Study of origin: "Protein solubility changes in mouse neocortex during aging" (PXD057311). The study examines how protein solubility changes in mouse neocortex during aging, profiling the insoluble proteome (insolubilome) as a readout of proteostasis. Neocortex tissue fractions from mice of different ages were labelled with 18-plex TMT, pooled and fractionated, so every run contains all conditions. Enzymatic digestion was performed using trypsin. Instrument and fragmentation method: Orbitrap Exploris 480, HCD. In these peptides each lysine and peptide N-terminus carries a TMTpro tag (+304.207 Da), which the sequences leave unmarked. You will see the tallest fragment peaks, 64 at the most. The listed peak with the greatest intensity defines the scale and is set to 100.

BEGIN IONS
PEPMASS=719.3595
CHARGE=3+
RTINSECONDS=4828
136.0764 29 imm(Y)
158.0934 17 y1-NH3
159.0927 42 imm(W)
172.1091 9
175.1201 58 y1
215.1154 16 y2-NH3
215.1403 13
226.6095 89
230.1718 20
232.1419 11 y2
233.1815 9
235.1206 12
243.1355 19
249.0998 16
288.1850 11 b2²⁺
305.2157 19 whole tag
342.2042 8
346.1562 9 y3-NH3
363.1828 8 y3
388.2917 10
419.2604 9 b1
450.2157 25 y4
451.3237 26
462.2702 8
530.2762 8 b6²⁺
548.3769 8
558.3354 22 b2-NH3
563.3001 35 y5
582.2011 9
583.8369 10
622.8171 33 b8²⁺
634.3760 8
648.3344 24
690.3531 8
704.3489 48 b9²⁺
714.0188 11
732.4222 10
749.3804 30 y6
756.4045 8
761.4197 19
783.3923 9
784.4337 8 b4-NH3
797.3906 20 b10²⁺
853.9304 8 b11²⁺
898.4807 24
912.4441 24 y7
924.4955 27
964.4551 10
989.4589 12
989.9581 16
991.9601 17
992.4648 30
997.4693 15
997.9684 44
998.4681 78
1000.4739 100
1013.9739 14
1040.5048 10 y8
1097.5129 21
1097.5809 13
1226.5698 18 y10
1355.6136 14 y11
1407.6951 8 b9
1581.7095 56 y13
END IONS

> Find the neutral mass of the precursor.
The m/z less the proton mass (1.00728), all multiplied by 3, is 2155.057 Da.

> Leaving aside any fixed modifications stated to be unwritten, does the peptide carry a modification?
Negative.

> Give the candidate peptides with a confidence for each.
1) NRPEEEGQYWLSMGR (prob. 99%)

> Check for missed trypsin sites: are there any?
It has none.

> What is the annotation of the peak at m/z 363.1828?
At m/z 363.1828 the ion is y3, which denotes the last 3 residues (MGR), charge 1+.

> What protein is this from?
GATOR1 complex protein DEPDC5 (Depdc5, P61460), residues 834 to 848.